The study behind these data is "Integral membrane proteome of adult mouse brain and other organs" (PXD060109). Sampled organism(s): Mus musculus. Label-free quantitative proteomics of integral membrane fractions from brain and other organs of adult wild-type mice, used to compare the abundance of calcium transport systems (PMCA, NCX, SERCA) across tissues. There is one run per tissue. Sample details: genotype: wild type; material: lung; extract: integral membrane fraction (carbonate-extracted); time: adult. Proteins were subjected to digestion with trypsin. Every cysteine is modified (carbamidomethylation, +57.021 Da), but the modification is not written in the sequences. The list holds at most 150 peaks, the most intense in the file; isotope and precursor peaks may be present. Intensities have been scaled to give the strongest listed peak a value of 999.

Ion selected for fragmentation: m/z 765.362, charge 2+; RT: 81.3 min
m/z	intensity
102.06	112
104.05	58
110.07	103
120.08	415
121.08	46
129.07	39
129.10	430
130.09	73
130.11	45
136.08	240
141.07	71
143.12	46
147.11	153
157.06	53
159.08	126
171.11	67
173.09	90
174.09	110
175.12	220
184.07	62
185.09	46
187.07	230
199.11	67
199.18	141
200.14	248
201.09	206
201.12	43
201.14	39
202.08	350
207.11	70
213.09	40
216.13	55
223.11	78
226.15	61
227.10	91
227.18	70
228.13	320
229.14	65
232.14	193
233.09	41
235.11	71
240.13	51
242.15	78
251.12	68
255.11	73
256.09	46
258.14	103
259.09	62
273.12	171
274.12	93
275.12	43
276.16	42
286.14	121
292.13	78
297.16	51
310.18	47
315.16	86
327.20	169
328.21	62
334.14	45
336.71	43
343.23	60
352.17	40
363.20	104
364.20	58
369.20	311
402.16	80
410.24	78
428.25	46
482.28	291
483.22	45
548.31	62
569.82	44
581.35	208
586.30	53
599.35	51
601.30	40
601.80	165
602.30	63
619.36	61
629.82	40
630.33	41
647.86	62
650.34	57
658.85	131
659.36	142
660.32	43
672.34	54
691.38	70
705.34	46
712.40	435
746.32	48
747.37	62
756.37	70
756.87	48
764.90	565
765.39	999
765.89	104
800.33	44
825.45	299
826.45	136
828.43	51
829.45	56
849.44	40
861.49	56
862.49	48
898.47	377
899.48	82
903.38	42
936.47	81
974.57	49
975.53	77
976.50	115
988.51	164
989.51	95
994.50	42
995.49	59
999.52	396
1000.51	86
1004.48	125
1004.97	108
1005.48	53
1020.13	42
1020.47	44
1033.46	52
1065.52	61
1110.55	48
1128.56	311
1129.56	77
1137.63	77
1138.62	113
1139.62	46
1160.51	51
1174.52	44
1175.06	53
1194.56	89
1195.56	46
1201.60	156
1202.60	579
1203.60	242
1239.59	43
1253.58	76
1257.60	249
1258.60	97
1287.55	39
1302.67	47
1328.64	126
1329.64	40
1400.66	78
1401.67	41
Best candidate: NSAEETWMVIHGR [99%]
Backbone bonds with an ion: 11 of 12
Species: Mus musculus
Precursor neutral mass: 1528.709 Da
Stretches of unproven order: N1-S2
Fragment matches: 102.06 Imm-E, 104.05 Imm-M, 110.07 Imm-H, 174.09 a2, 175.12 y1, 184.07 b2-H2O, 202.08 b2, 232.14 y2, 255.11 b3-H2O, 256.09 b3-NH3, 273.12 b3, 352.17 y3-NH3, 369.20 y3, 402.16 b4, 482.28 y4, 581.35 y5, 712.40 y6, 800.33 b7-H2O, 898.47 y7, 899.48 y7 M+1, 999.52 y8, 1110.55 y9-H2O, 1128.56 y9, 1129.56 y9 M+1, 1239.59 y10-H2O, 1257.60 y10, 1258.60 y10 M+1, 1328.64 y11, 1329.64 y11 M+1
Likely co-fragmented peptide: NLVPEFGVSSSHVR [z=2] - 228.13 b2, 327.20 b3, 672.34 y6, 828.43 y8, 1201.60 y11